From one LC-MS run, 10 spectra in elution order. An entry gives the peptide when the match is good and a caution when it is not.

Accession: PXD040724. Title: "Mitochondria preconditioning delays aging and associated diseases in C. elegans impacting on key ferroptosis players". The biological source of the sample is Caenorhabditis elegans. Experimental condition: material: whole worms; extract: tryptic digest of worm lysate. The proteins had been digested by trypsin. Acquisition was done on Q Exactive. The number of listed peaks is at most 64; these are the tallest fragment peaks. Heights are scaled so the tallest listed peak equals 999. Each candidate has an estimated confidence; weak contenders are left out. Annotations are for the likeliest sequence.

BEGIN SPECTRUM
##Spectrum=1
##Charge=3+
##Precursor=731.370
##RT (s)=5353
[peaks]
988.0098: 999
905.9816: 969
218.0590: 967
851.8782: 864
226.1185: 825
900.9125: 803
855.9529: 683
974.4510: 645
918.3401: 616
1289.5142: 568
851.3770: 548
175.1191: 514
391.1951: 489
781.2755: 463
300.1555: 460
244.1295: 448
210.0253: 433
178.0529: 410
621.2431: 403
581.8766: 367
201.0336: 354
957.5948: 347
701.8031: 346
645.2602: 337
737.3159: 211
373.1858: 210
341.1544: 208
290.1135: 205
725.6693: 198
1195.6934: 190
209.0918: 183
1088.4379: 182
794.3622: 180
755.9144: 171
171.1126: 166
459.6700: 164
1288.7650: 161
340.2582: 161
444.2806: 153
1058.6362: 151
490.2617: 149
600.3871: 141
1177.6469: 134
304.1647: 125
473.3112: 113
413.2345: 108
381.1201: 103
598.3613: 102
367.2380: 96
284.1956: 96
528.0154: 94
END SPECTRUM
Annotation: 444.2806: y4 | 600.3871: y5 +R | 957.5948: y8 +ILM | 1058.6362: y9 +T | 1195.6934: y10 +H | 598.3613: y10²⁺ | 755.9144: y12²⁺ +WE | 905.9816: y15²⁺ +TAQ | 218.0590: b2 +GC(+57.02) | 381.1201: b3 +Y
Peptide matches:
- GC(+57.02)YTAQWEHTILMRPTVK at M+1: 0.80
- GC(+57.02)YTAQ(+0.98)WEHTILMRPTVK: 0.10

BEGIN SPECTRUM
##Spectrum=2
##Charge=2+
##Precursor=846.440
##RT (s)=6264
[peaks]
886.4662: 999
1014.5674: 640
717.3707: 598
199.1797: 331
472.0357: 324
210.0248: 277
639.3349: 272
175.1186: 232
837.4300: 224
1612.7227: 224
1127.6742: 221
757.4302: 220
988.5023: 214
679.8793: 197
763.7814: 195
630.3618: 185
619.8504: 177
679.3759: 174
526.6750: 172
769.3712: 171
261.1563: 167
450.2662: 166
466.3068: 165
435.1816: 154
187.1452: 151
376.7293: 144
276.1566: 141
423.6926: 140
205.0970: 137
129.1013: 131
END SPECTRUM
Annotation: 175.1186: y1 +R | 757.4302: y7 | 886.4662: y8 +E | 1014.5674: y9 +K | 679.3759: y12²⁺ +TEL | 205.0970: b2 +GF | 435.1816: b4 +ET | 619.8504: y11-H2O²⁺ | 837.4300: prec-NH3²⁺ | 679.8793: y12²⁺ isotope
Peptide matches:
- GFETELKELQAQAAR at M+1: 0.99

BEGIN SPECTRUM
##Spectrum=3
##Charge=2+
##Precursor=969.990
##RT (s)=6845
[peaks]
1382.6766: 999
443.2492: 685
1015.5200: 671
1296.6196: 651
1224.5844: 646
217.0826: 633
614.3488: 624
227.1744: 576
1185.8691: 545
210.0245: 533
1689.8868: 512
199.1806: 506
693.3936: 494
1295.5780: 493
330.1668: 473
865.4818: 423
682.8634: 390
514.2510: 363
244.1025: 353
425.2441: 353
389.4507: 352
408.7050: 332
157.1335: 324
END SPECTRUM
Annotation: 693.3936: y6 | 1224.5844: y11 | 227.1744: b2 +LI | 443.2492: b4 +SE | 425.2441: b4-H2O | 199.1806: a2 | 330.1668: ISE internal
Peptide matches:
- LISELSASDEAEANFITK at M+1: 0.60

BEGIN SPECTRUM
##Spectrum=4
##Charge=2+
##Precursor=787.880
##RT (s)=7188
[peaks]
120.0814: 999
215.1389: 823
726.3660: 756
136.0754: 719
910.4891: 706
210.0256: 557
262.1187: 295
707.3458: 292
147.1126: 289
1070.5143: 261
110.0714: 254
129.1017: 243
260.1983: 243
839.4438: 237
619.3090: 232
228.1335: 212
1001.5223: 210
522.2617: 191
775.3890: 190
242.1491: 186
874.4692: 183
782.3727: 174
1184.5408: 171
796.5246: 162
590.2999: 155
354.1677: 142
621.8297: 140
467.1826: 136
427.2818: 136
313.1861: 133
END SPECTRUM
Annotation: 147.1126: y1 +K | 260.1983: y2 +L | 726.3660: y6 | 839.4438: y7 +L | 910.4891: y8 +A | 1070.5143: y9 +C(+57.02) | 1184.5408: y10 +N | 129.1017: y1-H2O | 215.1389: a2 | 262.1187: FN internal | 120.0814: immonium F | 136.0754: immonium Y
Peptide matches:
- ELFNC(+57.02)ALSTYDLK at M+1: 0.98

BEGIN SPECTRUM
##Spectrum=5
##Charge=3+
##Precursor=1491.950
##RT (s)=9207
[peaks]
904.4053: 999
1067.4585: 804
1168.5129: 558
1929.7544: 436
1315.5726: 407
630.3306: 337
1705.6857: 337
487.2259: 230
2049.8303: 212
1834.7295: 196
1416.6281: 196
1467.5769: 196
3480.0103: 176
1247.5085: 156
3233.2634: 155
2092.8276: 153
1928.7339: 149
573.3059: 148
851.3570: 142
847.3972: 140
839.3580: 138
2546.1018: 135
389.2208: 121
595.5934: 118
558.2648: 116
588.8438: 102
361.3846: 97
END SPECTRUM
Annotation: 573.3059: y5 | 630.3306: y6 +G | 847.3972: y8 +GC(+57.02) | 904.4053: y9 +G | 1067.4585: y10 +Y | 1168.5129: y11 +T | 1315.5726: y12 +F | 1416.6281: y13 +T | 1705.6857: y15 +C(+57.02)E | 1834.7295: y16 +E | 2049.8303: y18 +SQ | 487.2259: b4 | 558.2648: b5 +A | 1467.5769: b13 | 1929.7544: b16 +Q(+0.98)WF | 2092.8276: b17 +Y | 1247.5085: b11-H2O
Peptide matches:
- SRQDAGPC(+57.02)ETYSDQ(+0.98)WFYNAFSQEC(+57.02)ETFTYGGC(+57.02)GGNLNR: 0.45
- SRQDAGPC(+57.02)ETYSDQWFYNAFSQEC(+57.02)ETFTYGGC(+57.02)GGNLNR at M+1: 0.35
- SRQDAGPC(+57.02)ETYSDQWFYN(+0.98)AFSQEC(+57.02)ETFTYGGC(+57.02)GGNLNR: 0.05

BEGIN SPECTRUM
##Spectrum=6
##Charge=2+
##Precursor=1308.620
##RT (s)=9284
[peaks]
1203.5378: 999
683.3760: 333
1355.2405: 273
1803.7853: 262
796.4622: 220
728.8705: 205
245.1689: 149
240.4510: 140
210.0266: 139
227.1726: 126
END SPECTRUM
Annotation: 1203.5378: y11 | 683.3760: b7 | 796.4622: b8 +I
Peptide matches:
- AIAAQDLIQEEETPQGFFEDHGLG at M+1: 0.60

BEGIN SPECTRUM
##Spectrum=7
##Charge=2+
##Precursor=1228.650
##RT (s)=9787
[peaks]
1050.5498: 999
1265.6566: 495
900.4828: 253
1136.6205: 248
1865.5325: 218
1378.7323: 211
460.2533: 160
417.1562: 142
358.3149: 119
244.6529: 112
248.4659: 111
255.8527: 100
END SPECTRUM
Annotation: 460.2533: y4 | 900.4828: y8 | 1136.6205: y10 +HV | 1265.6566: y11 +E | 1378.7323: y12 +I | 1050.5498: y18²⁺
Peptide matches:
- IIEPYSFVQIEHVAQQIGIDR at M+1: 0.90

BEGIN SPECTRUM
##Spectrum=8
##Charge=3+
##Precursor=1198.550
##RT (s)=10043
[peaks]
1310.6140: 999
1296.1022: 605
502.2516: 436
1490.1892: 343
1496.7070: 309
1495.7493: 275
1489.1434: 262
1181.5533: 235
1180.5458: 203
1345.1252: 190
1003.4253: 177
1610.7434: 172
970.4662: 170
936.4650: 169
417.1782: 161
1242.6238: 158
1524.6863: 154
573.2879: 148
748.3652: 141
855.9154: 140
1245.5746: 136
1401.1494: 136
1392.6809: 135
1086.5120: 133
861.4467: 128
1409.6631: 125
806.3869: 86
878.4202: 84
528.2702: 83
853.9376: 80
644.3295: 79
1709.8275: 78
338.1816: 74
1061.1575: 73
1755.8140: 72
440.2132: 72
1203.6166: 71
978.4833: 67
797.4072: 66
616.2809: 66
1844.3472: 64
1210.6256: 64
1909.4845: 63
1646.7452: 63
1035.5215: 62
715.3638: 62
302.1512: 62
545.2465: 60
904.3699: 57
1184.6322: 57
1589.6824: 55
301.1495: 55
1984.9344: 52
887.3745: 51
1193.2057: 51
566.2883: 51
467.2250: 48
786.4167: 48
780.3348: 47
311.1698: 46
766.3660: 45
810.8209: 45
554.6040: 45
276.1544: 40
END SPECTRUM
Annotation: 338.1816: y2 +YR | 467.2250: y3 +E | 566.2883: y4 +V | 766.3660: y6 +AE | 970.4662: y8 +GF | 1310.6140: y11 +PGW | 1495.7493: y13 +GK | 748.3652: y13²⁺ | 1610.7434: y14 +D | 1709.8275: y15 +V | 978.4833: y17²⁺ +FV | 1086.5120: y19²⁺ +SE | 1180.5458: y21²⁺ +GM | 1345.1252: y24²⁺ +VTE | 1524.6863: y27²⁺ +AC(+57.02)Q | 302.1512: b3 +MGL | 417.1782: b4 +D | 545.2465: b5 +Q | 616.2809: b6 +A | 904.3699: b8 +C(+57.02)Q | 1003.4253: b9 +V | 301.1495: DGK internal
Peptide matches:
- MGLDQAC(+57.02)QVTEGMSEFVVDGKPGWGFAEVEYR at M+1: 0.99

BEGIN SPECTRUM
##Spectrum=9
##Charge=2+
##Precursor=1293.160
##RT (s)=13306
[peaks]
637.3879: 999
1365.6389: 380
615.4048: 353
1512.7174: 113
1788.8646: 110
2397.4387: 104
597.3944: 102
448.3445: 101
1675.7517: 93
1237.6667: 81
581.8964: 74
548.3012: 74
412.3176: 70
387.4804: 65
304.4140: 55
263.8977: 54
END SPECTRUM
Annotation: 1365.6389: y11 | 1512.7174: y12 +F | 1675.7517: y13 +Y | 1788.8646: y14 +L
Peptide matches:
- VLGELGQVLYFPFELMDEESIR at M+1: 0.60

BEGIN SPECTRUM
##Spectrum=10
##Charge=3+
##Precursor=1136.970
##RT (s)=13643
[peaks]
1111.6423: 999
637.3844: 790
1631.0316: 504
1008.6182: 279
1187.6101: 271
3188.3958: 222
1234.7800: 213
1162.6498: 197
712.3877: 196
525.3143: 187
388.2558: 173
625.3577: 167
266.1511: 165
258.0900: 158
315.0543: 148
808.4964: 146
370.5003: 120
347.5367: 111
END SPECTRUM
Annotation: 388.2558: y4 | 525.3143: y5 +H | 808.4964: y8 +ALV | 1008.6182: y10 +SL | 1234.7800: y12 +LL | 1631.0316: y16 | 1187.6101: b11 | 625.3577: b6-H2O | 712.3877: b7-H2O | 258.0900: PC(+57.02) internal
Peptide matches:
- LLSDLTSDQLTPC(+57.02)VFSPVSILLSLALVHLGAK at M+1: 0.60